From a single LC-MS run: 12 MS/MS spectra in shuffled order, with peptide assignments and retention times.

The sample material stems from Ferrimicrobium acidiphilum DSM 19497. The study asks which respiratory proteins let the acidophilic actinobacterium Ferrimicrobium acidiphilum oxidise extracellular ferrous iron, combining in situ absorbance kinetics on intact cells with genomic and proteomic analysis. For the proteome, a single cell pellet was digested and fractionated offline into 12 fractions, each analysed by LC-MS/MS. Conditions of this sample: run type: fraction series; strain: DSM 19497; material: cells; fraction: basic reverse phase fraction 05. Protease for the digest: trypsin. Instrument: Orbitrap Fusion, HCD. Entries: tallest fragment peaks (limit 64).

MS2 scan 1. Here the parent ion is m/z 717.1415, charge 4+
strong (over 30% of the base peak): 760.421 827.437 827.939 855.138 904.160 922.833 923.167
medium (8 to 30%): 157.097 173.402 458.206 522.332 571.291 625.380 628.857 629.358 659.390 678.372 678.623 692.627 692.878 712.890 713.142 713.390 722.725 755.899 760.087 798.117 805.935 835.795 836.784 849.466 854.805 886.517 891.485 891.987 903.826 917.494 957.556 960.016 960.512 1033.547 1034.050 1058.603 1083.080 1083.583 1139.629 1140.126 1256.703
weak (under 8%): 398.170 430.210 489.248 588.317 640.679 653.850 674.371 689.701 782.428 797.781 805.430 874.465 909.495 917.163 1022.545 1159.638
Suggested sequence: VGFGNIIVFHKPANDPTTANIHYLVK [very strong]
Fragment assignments: [(157.10, "b2"), (398.17, "internal PAND"), (458.21, "b5-NH3"), (522.33, "y4"), (571.29, "b6-NH3"), (588.32, "b6"), (628.86, "y11++"), (629.36, "y11++ iso1"), (659.39, "y5"), (712.89, "precursor-NH3++++"), (713.14, "precursor-NH3++++ iso1"), (713.39, "precursor-NH3++++ iso2"), (760.09, "y20+++"), (760.42, "y20+++ iso1"), (797.78, "y21+++"), (798.12, "y21+++ iso1"), (805.43, "b15++"), (805.94, "b15++ iso1"), (827.44, "y15++"), (827.94, "y15++ iso1"), (835.80, "y22+++"), (854.81, "y23+++"), (855.14, "y23+++ iso1"), (886.52, "y7"), (891.49, "y16++"), (891.99, "y16++ iso1"), (903.83, "y24+++"), (904.16, "y24+++ iso1"), (922.83, "y25+++"), (923.17, "y25+++ iso1"), (957.56, "y8"), (960.02, "y17++"), (960.51, "y17++ iso1"), (1033.55, "y18++"), (1034.05, "y18++ iso1"), (1058.60, "y9"), (1083.08, "y19++"), (1083.58, "y19++ iso1"), (1139.63, "y20++"), (1140.13, "y20++ iso1"), (1256.70, "y11")]
Recorded at 35.3 min

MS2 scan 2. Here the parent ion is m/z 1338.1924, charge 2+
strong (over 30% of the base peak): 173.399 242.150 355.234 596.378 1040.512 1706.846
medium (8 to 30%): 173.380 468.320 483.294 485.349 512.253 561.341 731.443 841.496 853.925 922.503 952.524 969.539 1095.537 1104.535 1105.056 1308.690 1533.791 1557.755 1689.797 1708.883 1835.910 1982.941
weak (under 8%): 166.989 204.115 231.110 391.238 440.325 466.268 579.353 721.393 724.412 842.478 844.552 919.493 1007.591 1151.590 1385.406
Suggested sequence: LQLLQPFEPWDGEDYLGLAVLMK [very strong]
Fragment assignments: [(242.15, "b2"), (355.23, "b3"), (391.24, "y3"), (440.33, "a4"), (468.32, "b4"), (483.29, "internal QLLQ"), (561.34, "y5"), (579.35, "b5-NH3"), (596.38, "b5"), (731.44, "y7"), (853.93, "y15++"), (952.52, "b8-NH3"), (969.54, "b8"), (1007.59, "y9"), (1040.51, "y18++"), (1095.54, "y19-H2O++"), (1104.54, "y19++"), (1308.69, "y12"), (1689.80, "y15-NH3"), (1706.85, "y15"), (1835.91, "y16"), (1982.94, "y17")]
Recorded at 55.1 min

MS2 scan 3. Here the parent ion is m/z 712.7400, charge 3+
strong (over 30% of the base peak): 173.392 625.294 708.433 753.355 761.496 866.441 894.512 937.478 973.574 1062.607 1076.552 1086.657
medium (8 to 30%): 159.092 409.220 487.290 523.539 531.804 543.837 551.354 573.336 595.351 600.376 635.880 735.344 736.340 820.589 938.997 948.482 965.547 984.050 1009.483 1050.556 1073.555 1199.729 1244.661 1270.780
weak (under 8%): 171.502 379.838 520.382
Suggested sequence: LPQVLPLPDLIAIQTDSFR [very strong]
Fragment assignments: [(409.22, "y3"), (551.35, "b5"), (625.29, "y5"), (735.34, "y6-H2O"), (753.36, "y6"), (761.50, "b7"), (866.44, "y7"), (937.48, "y8"), (973.57, "b9"), (1050.56, "y9"), (1086.66, "b10"), (1199.73, "b11"), (1270.78, "b12")]
Recorded at 49.8 min

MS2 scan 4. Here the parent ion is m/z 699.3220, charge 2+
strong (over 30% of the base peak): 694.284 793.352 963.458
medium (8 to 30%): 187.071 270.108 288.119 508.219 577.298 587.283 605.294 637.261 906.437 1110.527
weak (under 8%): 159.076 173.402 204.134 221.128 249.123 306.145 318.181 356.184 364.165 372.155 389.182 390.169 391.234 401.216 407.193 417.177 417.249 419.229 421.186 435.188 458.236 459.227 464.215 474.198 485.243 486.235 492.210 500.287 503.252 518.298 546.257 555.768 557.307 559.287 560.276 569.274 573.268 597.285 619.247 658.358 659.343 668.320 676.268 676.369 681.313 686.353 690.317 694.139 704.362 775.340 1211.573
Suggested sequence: GETFGIVGESGC[+57.0215]GK [very strong]
Fragment assignments: [(159.08, "a2"), (187.07, "b2"), (204.13, "y2"), (221.13, "internal TF-CO"), (249.12, "internal TF"), (270.11, "b3-H2O"), (288.12, "b3"), (306.15, "internal TFG"), (318.18, "internal FGI"), (364.17, "y3"), (407.19, "a4"), (417.18, "b4-H2O"), (417.25, "internal FGIV"), (419.23, "internal TFGI"), (421.19, "y4"), (435.19, "b4"), (464.22, "a5"), (474.20, "b5-H2O"), (492.21, "b5"), (508.22, "y5"), (555.77, "y11++"), (577.30, "a6"), (587.28, "b6-H2O"), (597.29, "y12-H2O++"), (605.29, "b6"), (619.25, "y6-H2O"), (637.26, "y6"), (676.27, "y7-H2O"), (676.37, "a7"), (686.35, "b7-H2O"), (690.32, "precursor-H2O++"), (694.28, "y7"), (704.36, "b7"), (775.34, "y8-H2O"), (793.35, "y8"), (906.44, "y9"), (963.46, "y10"), (1110.53, "y11"), (1211.57, "y12")]
Recorded at 28.1 min

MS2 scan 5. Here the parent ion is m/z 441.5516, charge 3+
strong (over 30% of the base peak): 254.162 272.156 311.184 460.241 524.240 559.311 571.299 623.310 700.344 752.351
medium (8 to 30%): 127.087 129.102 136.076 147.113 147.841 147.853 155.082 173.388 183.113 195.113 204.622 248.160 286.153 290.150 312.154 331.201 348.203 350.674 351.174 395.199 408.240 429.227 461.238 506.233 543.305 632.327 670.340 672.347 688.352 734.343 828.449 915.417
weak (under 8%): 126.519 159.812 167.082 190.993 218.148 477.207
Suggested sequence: RPGPYEVEM[+15.9949]TK [very strong]
Fragment assignments: [(127.09, "internal PG-CO"), (129.10, "y1-H2O"), (136.08, "imm(Y)"), (147.11, "y1"), (155.08, "internal PG"), (204.62, "b4++"), (248.16, "y2"), (254.16, "b2"), (286.15, "b5++"), (311.18, "b3"), (312.15, "y5++"), (331.20, "y3-CH4SO"), (350.67, "b6++"), (395.20, "y3"), (408.24, "b4"), (460.24, "y4-CH4SO"), (506.23, "y4-H2O"), (524.24, "y4"), (543.31, "a5"), (559.31, "y5-CH4SO"), (571.30, "b5"), (623.31, "y5"), (672.35, "a6"), (688.35, "y6-CH4SO"), (700.34, "b6"), (734.34, "y6-H2O"), (752.35, "y6"), (915.42, "y7")]
Recorded at 19.9 min

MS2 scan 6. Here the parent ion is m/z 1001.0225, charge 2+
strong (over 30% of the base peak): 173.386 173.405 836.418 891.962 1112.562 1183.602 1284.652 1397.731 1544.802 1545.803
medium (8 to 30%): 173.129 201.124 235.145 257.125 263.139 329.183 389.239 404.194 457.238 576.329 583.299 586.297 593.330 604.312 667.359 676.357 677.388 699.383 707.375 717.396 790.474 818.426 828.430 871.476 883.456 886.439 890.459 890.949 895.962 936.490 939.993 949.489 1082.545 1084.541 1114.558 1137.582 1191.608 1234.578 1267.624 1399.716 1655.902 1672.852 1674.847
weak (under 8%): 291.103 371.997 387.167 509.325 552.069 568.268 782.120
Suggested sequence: TVQQFLTAIYENGFIEK [very strong]
Fragment assignments: [(173.13, "a2"), (201.12, "b2"), (257.13, "internal QQ"), (329.18, "b3"), (389.24, "y3"), (404.19, "internal QQF"), (457.24, "b4"), (583.30, "y10-H2O++"), (586.30, "b5-H2O"), (593.33, "y5"), (604.31, "b5"), (707.38, "y6"), (717.40, "b6"), (828.43, "y14-NH3++"), (836.42, "y7"), (871.48, "b8-H2O"), (891.96, "y15-H2O++"), (1112.56, "y9"), (1183.60, "y10"), (1267.62, "y11-NH3"), (1284.65, "y11"), (1397.73, "y12"), (1544.80, "y13"), (1545.80, "y13 iso1"), (1672.85, "y14")]
Recorded at 48.7 min

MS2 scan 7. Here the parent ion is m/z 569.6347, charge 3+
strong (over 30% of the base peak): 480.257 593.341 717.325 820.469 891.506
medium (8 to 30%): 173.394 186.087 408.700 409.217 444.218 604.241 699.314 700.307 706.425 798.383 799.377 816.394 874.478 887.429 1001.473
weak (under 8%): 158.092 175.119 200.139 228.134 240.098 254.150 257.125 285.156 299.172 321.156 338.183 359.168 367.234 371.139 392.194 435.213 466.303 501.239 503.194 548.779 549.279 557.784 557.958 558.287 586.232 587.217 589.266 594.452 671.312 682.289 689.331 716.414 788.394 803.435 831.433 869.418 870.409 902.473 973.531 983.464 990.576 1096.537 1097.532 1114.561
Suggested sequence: QQMDTLVANLLAAYR [very strong]
Fragment assignments: [(158.09, "y1-NH3"), (175.12, "y1"), (186.09, "internal AN"), (200.14, "internal NL-CO"), (228.13, "internal NL"), (240.10, "b2-NH3"), (257.13, "b2"), (285.16, "internal VAN"), (299.17, "internal ANL"), (321.16, "y2-NH3"), (338.18, "y2"), (371.14, "b3-NH3"), (392.19, "y3-NH3"), (409.22, "y3"), (480.26, "y4"), (503.19, "b4"), (586.23, "b5-H2O"), (587.22, "b5-NH3"), (593.34, "y5"), (604.24, "b5"), (689.33, "a6"), (699.31, "b6-H2O"), (706.43, "y6"), (717.33, "b6"), (788.39, "a7"), (798.38, "b7-H2O"), (803.44, "y7-NH3"), (816.39, "b7"), (820.47, "y7"), (869.42, "b8-H2O"), (870.41, "b8-NH3"), (874.48, "y8-NH3"), (887.43, "b8"), (891.51, "y8"), (983.46, "b9-H2O"), (990.58, "y9"), (1001.47, "b9"), (1096.54, "b10-H2O"), (1097.53, "b10-NH3"), (1114.56, "b10")]
Recorded at 47.0 min

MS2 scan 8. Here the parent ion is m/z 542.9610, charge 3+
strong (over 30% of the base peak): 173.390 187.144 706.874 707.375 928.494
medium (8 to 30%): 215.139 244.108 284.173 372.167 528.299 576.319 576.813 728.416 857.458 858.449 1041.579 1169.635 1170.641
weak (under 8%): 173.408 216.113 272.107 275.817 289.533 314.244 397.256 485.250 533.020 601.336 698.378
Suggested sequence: TIGWQIAESLMIHK [very strong]
Fragment assignments: [(187.14, "a2"), (215.14, "b2"), (216.11, "internal GW-CO"), (244.11, "internal GW"), (284.17, "y2"), (372.17, "internal GWQ"), (397.26, "y3"), (485.25, "internal IGWQ"), (528.30, "y4"), (576.32, "y10-H2O++"), (576.81, "y10-NH3++"), (706.87, "y12++"), (707.38, "y12++ iso1"), (728.42, "y6"), (857.46, "y7"), (928.49, "y8"), (1041.58, "y9"), (1169.64, "y10"), (1170.64, "y10 iso1")]
Recorded at 41.2 min

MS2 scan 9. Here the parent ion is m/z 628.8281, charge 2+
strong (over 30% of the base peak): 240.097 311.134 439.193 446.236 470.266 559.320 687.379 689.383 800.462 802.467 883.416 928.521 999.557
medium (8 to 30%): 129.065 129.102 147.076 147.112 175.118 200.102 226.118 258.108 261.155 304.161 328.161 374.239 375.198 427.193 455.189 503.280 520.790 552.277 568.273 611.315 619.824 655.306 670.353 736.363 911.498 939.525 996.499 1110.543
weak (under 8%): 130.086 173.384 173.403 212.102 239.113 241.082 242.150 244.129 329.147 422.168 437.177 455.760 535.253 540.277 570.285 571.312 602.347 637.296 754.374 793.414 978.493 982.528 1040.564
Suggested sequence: DTTHLSVELNK [very strong]
Fragment assignments: [(129.10, "y1-H2O"), (130.09, "y1-NH3"), (147.11, "y1"), (244.13, "y2-NH3"), (261.16, "y2"), (374.24, "y3"), (427.19, "a4"), (437.18, "b4-H2O"), (455.19, "b4"), (470.27, "y8++"), (503.28, "y4"), (520.79, "y9++"), (540.28, "a5"), (568.27, "b5"), (571.31, "y10++"), (602.35, "y5"), (619.82, "precursor-H2O++"), (637.30, "b6-H2O"), (655.31, "b6"), (689.38, "y6"), (736.36, "b7-H2O"), (754.37, "b7"), (802.47, "y7"), (883.42, "b8"), (939.53, "y8"), (978.49, "b9-H2O"), (996.50, "b9"), (1040.56, "y9"), (1110.54, "b10")]
Likely also present: EQAQLQIAAER, charge 2, m/z 628.83; its peaks: y1 175.12, b2 258.11, y2 304.16, b3 329.15, y3 375.20, y4 446.24, y5 559.32, b5 570.29, y6 687.38, y7 800.46, y8 928.52, y9 999.56
Recorded at 24.5 min

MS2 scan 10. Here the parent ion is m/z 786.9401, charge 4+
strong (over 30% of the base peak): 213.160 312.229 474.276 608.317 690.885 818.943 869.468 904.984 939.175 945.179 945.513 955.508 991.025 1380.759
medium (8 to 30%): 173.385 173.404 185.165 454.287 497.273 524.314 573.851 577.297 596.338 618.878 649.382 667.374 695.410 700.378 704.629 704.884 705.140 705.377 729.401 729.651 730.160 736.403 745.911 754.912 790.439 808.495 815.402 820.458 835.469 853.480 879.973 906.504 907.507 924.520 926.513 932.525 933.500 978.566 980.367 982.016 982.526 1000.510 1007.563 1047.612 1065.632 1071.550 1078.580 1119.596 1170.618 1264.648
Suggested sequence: LVVPGTGALVASVATATGAQPIVAGKPEDPMVK [very strong]
Fragment assignments: [(185.17, "a2"), (213.16, "b2"), (312.23, "b3"), (474.28, "y4"), (497.27, "internal PGTGAL"), (577.30, "y11-NH3++"), (690.89, "y13++"), (695.41, "b8"), (745.91, "y14-H2O++"), (754.91, "y14++"), (790.44, "y15++"), (808.50, "b9"), (815.40, "y7"), (818.94, "y16++"), (869.47, "y17++"), (904.98, "y18++"), (945.18, "y30+++"), (945.51, "y30+++ iso1"), (955.51, "y19++"), (982.02, "y20-H2O++"), (991.03, "y20++"), (1000.51, "y9"), (1047.61, "b12-H2O"), (1065.63, "b12"), (1071.55, "y10"), (1119.60, "y23++"), (1170.62, "y11"), (1380.76, "y13")]
Recorded at 40.9 min

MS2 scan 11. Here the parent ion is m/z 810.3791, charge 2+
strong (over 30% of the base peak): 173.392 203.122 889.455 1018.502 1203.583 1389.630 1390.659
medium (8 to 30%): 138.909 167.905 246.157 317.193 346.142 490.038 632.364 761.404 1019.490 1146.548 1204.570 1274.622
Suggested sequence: MVDAGQEQEAMLAAR [very strong]
Fragment assignments: [(203.12, "a2"), (246.16, "y2"), (317.19, "y3"), (346.14, "b3"), (632.36, "y6"), (761.40, "y7"), (889.46, "y8"), (1018.50, "y9"), (1146.55, "y10"), (1203.58, "y11"), (1274.62, "y12"), (1389.63, "y13")]
Recorded at 29.4 min

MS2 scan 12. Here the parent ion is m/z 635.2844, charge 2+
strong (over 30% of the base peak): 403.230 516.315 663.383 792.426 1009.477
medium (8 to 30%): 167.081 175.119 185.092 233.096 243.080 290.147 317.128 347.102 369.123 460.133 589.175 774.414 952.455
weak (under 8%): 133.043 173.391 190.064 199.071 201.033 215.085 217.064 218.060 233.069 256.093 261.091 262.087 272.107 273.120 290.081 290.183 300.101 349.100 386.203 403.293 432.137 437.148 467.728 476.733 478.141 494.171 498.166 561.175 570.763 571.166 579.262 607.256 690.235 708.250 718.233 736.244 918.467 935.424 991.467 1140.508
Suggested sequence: EMGC[+57.0215]EFIIDR [very strong]
Fragment assignments: [(133.04, "imm(C(cam))"), (175.12, "y1"), (190.06, "internal GC[+57.0215]-CO"), (218.06, "internal GC[+57.0215]"), (233.10, "a2"), (243.08, "b2-H2O"), (261.09, "b2"), (262.09, "internal C[+57.0215]E-CO"), (273.12, "y2-NH3"), (290.08, "internal C[+57.0215]E"), (290.15, "y2"), (300.10, "b3-H2O"), (347.10, "internal GC[+57.0215]E"), (349.10, "internal MGC[+57.0215]"), (386.20, "y3-NH3"), (403.23, "y3"), (437.15, "internal C[+57.0215]EF"), (460.13, "b4-H2O"), (467.73, "y7-H2O++"), (476.73, "y7++"), (478.14, "b4"), (494.17, "internal GC[+57.0215]EF"), (516.32, "y4"), (570.76, "y9++"), (589.18, "b5-H2O"), (663.38, "y5"), (736.24, "b6-H2O"), (774.41, "y6-H2O"), (792.43, "y6"), (935.42, "y7-NH3"), (952.46, "y7"), (991.47, "y8-H2O"), (1009.48, "y8"), (1140.51, "y9")]
Recorded at 32.7 min